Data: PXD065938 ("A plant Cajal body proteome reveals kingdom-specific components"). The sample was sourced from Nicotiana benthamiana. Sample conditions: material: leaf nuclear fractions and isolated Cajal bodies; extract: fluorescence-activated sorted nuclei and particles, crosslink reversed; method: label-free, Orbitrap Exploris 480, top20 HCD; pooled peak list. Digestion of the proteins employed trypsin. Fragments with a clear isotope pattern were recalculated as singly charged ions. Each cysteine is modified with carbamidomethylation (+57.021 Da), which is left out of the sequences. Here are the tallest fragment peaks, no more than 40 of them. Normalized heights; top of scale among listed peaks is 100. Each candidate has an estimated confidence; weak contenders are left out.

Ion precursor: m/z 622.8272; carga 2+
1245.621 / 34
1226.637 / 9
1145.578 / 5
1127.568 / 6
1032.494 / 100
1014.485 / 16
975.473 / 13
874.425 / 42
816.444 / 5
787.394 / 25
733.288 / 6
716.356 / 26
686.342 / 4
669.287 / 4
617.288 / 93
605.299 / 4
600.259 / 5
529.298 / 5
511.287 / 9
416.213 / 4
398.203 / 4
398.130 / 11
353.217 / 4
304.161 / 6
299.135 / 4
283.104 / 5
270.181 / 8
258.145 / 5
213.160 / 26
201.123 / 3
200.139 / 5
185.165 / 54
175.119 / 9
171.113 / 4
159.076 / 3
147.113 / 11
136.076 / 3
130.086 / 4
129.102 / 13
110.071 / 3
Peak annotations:
m/z 159.08: internal GT
m/z 171.11: internal LG
m/z 175.12: y1+
m/z 185.17: a2+
m/z 213.16: b2+
m/z 258.15: internal SAV
m/z 270.18: b3+
m/z 304.16: y2+
m/z 353.22: b4-H2O+
m/z 511.29: b6-H2O+
m/z 529.30: b6+
m/z 600.26: y5-NH3+
m/z 617.29: y5+
m/z 716.36: y6+
m/z 787.39: y7+
m/z 874.43: y8+
m/z 975.47: y9+
m/z 1014.49: y10-H2O+
m/z 1032.49: y10+
m/z 1127.57: y11-H2O+
m/z 1145.58: y11+
Shortlist:
1. VLGTSAVPSEER, probability 0.99
Molecular formula: C52H89N15O20; Monoisotopic mass: 1243.6408 Da; Precursor mass error: -0.8 ppm; Share of listed intensity explained: 77%; Bonds covered: 9 of 11; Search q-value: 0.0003; Residues the ladder does not order: P8-E10